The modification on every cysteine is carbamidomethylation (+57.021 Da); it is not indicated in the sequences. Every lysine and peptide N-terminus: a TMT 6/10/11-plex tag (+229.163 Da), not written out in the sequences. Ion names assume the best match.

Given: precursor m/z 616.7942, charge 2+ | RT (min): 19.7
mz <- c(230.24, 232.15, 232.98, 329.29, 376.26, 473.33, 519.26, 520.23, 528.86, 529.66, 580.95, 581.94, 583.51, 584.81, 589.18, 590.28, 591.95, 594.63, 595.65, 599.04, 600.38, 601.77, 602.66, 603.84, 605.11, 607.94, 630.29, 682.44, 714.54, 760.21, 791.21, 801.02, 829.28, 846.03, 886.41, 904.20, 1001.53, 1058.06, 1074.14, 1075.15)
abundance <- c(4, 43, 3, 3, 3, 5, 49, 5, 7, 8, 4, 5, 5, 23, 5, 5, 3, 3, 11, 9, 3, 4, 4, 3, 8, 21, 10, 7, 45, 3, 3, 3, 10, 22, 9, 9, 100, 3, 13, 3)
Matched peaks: y2 +GR 232.15, y6 714.54, b3 +SSD 519.26, b4 +Y 682.44, b6 +FG 886.41, b7 +N[+0.9840] 1001.53, y3-H2O 329.29, a2 376.26, y7 or b5 829.28, p-H2O++ 607.94, b3 13C 520.23
Rank 1: SSDYFGN[+0.9840]GR
Chance of being right: 95%
Formula: C50[13C]4H78N13[15N]O19; Calculated monoisotopic mass: 1231.5672 Da; Share of listed intensity explained: 60%; Measured neutral mass: 1231.574 Da

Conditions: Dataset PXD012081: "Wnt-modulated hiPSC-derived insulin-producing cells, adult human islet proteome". Biological source: Homo sapiens. Recorded for this sample: run type: fraction series; material: hiPSC-derived pancreatic endocrine cells and adult pancreatic islets (mixed in TMT pool); extract: basic pH reversed-phase peptide fraction. Digestion enzyme: trypsin. These are CID spectra acquired on Orbitrap Fusion. MS2 resolution: low (0.5 m/z tolerance).